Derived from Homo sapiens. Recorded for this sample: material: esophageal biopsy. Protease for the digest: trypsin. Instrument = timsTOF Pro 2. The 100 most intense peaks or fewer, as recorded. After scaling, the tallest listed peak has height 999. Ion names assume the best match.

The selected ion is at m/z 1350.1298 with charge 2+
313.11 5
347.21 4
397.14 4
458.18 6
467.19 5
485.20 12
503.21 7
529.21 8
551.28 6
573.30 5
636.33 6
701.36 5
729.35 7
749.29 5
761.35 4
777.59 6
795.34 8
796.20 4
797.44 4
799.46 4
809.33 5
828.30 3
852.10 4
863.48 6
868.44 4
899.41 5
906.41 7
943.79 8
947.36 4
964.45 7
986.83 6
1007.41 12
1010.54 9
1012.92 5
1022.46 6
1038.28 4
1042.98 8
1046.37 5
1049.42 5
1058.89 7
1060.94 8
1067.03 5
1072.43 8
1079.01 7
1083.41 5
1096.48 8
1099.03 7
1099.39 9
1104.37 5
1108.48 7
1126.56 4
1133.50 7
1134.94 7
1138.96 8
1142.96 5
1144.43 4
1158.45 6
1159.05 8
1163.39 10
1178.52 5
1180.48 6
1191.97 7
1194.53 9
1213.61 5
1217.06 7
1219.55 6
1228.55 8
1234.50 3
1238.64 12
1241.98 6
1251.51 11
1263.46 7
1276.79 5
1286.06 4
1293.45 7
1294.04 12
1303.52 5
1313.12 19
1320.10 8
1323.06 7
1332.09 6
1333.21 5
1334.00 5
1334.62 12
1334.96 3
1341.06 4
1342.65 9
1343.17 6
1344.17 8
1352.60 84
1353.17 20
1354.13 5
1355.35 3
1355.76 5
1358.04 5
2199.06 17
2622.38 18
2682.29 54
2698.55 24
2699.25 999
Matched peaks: y6 at 636.33, y8 +NI at 863.48, y9 +F at 1010.54, y11 +LD at 1238.64, y21++ at 1099.03, b5 at 503.21, b11 at 1049.42, b13 +SD at 1251.51, b3-H2O at 313.11, b5-H2O at 485.20, precursor at 2699.25
Candidates, best first: {"QDSTAPSSTSSSDPILDFNISLAM[+15.9949]AK": 0.60}